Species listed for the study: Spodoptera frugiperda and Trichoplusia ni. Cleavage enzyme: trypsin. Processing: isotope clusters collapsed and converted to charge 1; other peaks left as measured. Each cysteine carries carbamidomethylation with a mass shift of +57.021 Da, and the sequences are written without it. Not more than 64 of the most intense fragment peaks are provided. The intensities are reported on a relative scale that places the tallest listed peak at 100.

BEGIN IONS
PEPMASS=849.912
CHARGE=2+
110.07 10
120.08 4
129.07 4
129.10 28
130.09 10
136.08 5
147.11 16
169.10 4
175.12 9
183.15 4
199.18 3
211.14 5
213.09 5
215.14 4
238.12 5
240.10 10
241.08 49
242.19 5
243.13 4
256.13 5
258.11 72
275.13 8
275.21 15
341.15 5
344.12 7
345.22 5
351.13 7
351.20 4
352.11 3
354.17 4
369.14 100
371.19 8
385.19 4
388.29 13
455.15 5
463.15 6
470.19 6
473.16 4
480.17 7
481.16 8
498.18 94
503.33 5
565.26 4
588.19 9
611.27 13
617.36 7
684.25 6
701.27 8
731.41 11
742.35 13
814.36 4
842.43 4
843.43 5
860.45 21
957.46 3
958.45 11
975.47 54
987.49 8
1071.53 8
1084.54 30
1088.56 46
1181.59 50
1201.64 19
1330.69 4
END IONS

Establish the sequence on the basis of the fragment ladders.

Neutral mass 1697.809 Da (precursor m/z 849.912, 2+).

Series: y; read from: C-terminus; start: water plus a proton (19.018):
y1 147.11: +128.09 = K
y2 275.21: +128.10 = K
y3 388.29: +113.08 = L/I
y5 617.36: +229.07 = a gap that could be D + N
y6 731.41: +114.05 = N
y7 860.45: +129.04 = E
y8 975.47: +115.02 = D
y9 1088.56: +113.09 = L/I
y10 1201.64: +113.08 = L/I
y11 1330.69: +129.05 = E
Whole peptide (MH+) minus the last y ion: 368.13 = an unassigned stretch

Start at 1.007 (a proton) and follow the b series from the N-terminus:
b(n) 241.08: +240.07 = an unassigned stretch
b(n) 369.14: +128.06 = Q
b(n) 498.18: +129.04 = E
b(n) 611.27: +113.09 = L/I

Reading, N- to C-terminus: <240.07>QELLDEN<229.07>LKK (unresolved stretches are given as masses). Each L may be isoleucine.

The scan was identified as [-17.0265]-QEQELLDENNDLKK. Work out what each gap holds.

Gap 240.07 -> [-17.0265]-QE (240.075)
Gap 229.07 -> ND (229.070)
Calculated mass 1697.811 Da; observed 1697.809 Da.

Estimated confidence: 0.99
What each peak is: y1 at 147.11 | y2 at 275.21 | y3 at 388.29 | y5 at 617.36 | y6 at 731.41 | y7 at 860.45 | y8 at 975.47 | y9 at 1088.56 | y10 at 1201.64 | y11 at 1330.69 | b2 at 241.08 | b3 at 369.14 | b4 at 498.18 | b5 at 611.27 | y1-H2O at 129.10 | y1-NH3 at 130.09 | y7-H2O at 842.43 | y7-NH3 at 843.43 | y8-H2O at 957.46 | y8-NH3 at 958.45 | y9-NH3 at 1071.53 | b3-H2O at 351.13 | b3-NH3 at 352.11 | b4-H2O at 480.17 | b4-NH3 at 481.16 | a2 at 213.09 | a3 at 341.15 | a4 at 470.19 | int EL-CO at 215.14 | int EQ-H2O at 240.10 | int LK at 242.19 | int EL at 243.13 | int EQ at 258.11 | int NND at 344.12 | int QEL at 371.19 | int DENN at 473.16